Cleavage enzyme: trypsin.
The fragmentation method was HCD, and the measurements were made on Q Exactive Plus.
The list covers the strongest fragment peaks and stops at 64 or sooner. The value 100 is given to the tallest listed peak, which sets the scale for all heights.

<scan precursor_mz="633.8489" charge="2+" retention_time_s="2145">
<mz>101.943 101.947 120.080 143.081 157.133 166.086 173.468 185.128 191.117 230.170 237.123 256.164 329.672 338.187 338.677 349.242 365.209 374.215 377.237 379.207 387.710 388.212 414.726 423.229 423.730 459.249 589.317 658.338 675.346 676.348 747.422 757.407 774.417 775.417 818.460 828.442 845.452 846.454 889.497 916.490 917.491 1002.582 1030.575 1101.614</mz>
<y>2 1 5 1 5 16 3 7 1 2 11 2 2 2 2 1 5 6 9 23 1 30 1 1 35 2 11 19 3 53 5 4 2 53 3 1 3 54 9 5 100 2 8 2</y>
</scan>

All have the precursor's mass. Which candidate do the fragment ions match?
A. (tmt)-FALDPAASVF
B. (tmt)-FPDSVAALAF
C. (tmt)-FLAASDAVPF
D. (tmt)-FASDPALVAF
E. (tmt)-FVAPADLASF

B
Tally of matched b and y ions: 4 for A, 10 for B, 3 for C, 5 for D and 3 for E.

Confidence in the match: 0.99
Peaks accounted for: 917.491 = b7+; 846.454 = b6+; 676.348 = b4+; 775.417 = b5+; 658.338 = b4-H2O+; 166.086 = y1+; 237.123 = y2+; 589.317 = b3+; 377.237 = b1+; 889.497 = a7+; 1030.575 = b8+; 185.128 = internal-AL; 747.422 = a5+; 120.080 = imm. F; 157.133 = internal-AL-CO; 757.407 = b5-H2O+; 818.460 = a6+; 256.164 = internal-AAL; 230.170 = tag ion; 1002.582 = a8+; 1101.614 = b9+; 349.242 = a1+; 143.081 = internal-AA; 828.442 = b6-H2O+